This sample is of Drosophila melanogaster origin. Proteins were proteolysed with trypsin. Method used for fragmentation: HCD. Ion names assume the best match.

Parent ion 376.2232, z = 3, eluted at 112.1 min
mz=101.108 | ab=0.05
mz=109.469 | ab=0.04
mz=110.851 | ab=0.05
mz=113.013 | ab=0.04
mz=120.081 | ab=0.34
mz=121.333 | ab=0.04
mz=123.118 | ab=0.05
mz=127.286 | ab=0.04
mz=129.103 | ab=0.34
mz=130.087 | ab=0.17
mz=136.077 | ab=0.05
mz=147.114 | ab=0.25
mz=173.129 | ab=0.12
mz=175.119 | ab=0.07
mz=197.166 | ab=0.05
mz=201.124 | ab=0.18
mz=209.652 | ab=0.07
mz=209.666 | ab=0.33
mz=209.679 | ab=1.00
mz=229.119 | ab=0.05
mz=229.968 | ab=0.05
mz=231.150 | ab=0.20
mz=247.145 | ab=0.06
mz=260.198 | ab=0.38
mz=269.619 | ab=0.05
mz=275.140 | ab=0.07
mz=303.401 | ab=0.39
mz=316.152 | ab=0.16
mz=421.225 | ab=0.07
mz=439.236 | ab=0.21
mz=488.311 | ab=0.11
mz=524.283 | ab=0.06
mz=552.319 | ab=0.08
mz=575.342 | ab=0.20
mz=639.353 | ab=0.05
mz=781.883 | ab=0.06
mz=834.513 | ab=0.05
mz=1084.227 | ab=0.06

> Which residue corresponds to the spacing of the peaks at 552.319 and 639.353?
Gap: 87.034 | Match: serine (S) | Residue mass: 87.032

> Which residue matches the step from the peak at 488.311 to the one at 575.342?
They sit 87.031 apart, and that matches serine (S) (residue mass 87.032).

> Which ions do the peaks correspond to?
y1 at 147.114 | y2 at 260.198 | y4 at 488.311 | y5 at 575.342 | b3 at 439.236 | b4 at 552.319 | b5 at 639.353 | y1-H2O at 129.103 | y1-NH3 at 130.087 | b2-NH3 at 275.140 | b3-H2O at 421.225 | a1 at 101.108 | int(SLD) at 316.152 | immonium F at 120.081 | immonium Y at 136.077

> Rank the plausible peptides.
- KYFLSLDLK, firm, 99%